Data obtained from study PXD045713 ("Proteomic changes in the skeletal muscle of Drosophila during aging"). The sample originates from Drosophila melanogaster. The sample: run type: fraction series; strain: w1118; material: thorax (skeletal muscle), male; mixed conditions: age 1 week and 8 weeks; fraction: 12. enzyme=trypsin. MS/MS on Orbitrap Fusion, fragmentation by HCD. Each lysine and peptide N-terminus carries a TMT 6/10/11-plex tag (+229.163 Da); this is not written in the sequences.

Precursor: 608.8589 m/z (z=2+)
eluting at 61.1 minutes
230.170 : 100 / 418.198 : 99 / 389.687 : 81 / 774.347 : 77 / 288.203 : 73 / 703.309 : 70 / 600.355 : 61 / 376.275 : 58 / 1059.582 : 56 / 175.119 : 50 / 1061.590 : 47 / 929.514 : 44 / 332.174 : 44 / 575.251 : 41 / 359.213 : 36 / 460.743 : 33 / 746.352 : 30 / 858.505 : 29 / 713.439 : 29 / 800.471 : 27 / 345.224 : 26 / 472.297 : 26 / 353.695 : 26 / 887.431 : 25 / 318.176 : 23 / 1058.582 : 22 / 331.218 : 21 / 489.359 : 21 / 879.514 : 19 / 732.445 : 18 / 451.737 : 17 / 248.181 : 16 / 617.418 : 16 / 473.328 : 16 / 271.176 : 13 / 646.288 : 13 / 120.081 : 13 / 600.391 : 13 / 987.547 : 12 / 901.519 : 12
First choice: EIQLSELR (0.99)
Matched intensity: 36%
Cleavages seen: 7 of 7
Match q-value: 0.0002
Organism: Drosophila melanogaster
Neutral mass: 1215.703 Da
Ions assigned: [(175.119, "y1+"), (288.203, "y2+"), (858.505, "y7+"), (359.213, "b1+"), (472.297, "b2+"), (600.355, "b3+"), (713.439, "b4+"), (800.471, "b5+"), (929.514, "b6+"), (271.176, "y2-NH3+"), (331.218, "a1+"), (901.519, "a6+"), (230.170, "whole tag")]